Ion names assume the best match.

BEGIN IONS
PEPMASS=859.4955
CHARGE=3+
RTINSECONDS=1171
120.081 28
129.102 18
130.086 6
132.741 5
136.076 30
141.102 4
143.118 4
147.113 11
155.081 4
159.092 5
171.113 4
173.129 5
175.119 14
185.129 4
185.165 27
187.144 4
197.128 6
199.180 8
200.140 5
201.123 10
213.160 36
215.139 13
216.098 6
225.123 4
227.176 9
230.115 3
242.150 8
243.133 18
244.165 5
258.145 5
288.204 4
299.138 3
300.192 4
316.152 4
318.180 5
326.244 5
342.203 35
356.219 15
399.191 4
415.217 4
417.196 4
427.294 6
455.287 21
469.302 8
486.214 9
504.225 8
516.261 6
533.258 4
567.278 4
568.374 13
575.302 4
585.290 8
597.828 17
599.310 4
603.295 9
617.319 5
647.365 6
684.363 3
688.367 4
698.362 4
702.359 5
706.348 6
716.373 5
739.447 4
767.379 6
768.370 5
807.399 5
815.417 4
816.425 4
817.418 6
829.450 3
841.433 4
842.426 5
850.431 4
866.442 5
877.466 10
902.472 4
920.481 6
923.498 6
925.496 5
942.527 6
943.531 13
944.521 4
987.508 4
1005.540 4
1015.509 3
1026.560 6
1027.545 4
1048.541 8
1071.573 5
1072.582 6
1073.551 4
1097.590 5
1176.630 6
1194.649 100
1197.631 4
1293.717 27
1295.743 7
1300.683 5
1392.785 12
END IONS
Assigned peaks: 147.113 is y1 +K, 739.447 is y6, 1026.560 is y9 +TGE, 1097.590 is y10 +A, 1194.649 is y11 +P, 597.828 is y11^2+, 1293.717 is y12 +V, 647.365 is y12^2+, 1392.785 is y13 +V, 213.160 is b2 +VL, 342.203 is b3 +E, 455.287 is b4 +I, 568.374 is b5 +L, 129.102 is y1-H2O, 130.086 is y1-NH3, 258.145 is y2-NH3, 1176.630 is y11-H2O, 185.165 is a2, 427.294 is a4, 230.115 is internal ATG, 300.192 is internal SLV, 316.152 is internal DSL, 356.219 is internal LEI, 415.217 is internal DSLV, 417.196 is internal LSTD, 469.302 is internal LEIL
Suggested sequence: VLEILLSTDSLVVPATGEHLTLQK
Probability correct: 90%
PTMs: none
Molecular formula: C116H198N28O37
Calculated monoisotopic mass: 2575.4473 Da
Residues the ladder does not order: V1-L2, L6-L11, T16-E18, H19-Q23

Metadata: Enzyme used for proteolysis: trypsin. The spectra were recorded with HCD fragmentation.